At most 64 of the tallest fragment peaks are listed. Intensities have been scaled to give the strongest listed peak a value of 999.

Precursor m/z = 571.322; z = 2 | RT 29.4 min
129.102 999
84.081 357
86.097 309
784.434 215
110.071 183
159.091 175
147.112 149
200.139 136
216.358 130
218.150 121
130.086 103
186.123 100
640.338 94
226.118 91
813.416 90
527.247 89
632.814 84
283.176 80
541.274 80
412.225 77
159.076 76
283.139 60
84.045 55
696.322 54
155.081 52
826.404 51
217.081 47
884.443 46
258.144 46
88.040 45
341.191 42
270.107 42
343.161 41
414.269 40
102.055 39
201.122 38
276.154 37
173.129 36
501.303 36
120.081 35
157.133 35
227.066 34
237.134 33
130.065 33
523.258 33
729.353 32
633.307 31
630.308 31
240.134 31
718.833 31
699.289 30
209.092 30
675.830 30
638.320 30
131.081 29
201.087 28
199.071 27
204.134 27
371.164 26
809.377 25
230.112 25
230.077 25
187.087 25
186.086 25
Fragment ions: [(147.112, "y1"), (218.150, "y2"), (414.269, "y4"), (501.303, "y5"), (784.434, "y7"), (159.076, "b2"), (230.112, "b3"), (129.102, "y1-H2O"), (130.086, "y1-NH3"), (200.139, "y2-H2O"), (201.122, "y2-NH3"), (131.081, "a2"), (84.081, "imm(K-NH3)"), (159.091, "imm(W)")]
Peptide: SAAKPWSPVAK
Est. probability: 99%
Modified residues: none
Molecular formula: C53H84N14O14
Theoretical neutral mass: 1140.6291 Da
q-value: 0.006
Likely co-fragmented peptide: IVRASNGDAWVEAHGK, 3+, precursor 570.63. Ions: y2 204.134, y3 341.191, y5 541.274, y6 640.338, b8 813.416

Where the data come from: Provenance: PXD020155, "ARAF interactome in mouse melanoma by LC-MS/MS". The sample is from Mus musculus. The protease used was trypsin. Instrument: Q Exactive HF-X, HCD.